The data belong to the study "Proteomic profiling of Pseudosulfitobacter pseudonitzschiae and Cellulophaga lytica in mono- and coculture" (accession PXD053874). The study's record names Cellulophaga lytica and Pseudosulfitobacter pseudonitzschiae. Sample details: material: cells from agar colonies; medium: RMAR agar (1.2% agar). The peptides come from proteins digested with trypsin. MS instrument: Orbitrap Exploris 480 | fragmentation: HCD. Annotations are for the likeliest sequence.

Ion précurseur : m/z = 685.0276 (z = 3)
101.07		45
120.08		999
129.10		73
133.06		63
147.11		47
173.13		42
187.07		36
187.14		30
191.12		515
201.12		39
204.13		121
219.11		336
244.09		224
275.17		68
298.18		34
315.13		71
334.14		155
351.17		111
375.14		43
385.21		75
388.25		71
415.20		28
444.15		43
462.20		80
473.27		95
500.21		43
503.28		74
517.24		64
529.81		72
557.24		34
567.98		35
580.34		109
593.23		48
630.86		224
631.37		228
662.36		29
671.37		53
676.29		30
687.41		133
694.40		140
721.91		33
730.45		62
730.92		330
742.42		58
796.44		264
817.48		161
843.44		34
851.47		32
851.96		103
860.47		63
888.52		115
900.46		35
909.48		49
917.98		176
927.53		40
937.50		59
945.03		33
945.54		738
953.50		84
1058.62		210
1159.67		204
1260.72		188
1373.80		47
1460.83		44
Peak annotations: 101.07: immonium Q, 120.08: immonium F, 129.10: y1-H2O+, 147.11: y1+, 173.13: internal SL-CO, 187.07: internal AD, 191.12: a2+, 201.12: internal SL, 204.13: y2+, 219.11: b2+, 244.09: internal DQ, 275.17: y3+, 315.13: internal ADQ, 334.14: b3+, 375.14: internal DQM, 388.25: y4+, 462.20: b4+, 473.27: y10++, 503.28: y5+, 529.81: y11++, 580.34: y12++, 593.23: b5+, 630.86: y13++, 687.41: y14++, 721.91: y15-H2O++, 730.45: y7+, 730.92: y15++, 796.44: y16++, 817.48: y8+, 851.96: y17-NH3++, 860.47: y17++, 888.52: y9+, 909.48: y18-NH3++, 917.98: y18++, 927.53: y10-H2O+, 945.54: y10+, 953.50: y19++, 1058.62: y11+, 1159.67: y12+, 1260.72: y13+, 1373.80: y14+, 1460.83: y15+
Likeliest peptide: FADQMSLTTIGASVKDLAGK - firm, 99%
Modified residues: none
Calculated monoisotopic mass: 2052.0561 Da
Precursor error: +2.3 ppm
Cleavages seen: 18 of 19
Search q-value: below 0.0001
Protein: Dihydrolipoamide acetyltransferase component of pyruvate dehydrogenase complex (Celly_2072, F0REB8)
Measured neutral mass: 2052.061 Da
Order not fixed by the main ion series: V14-K15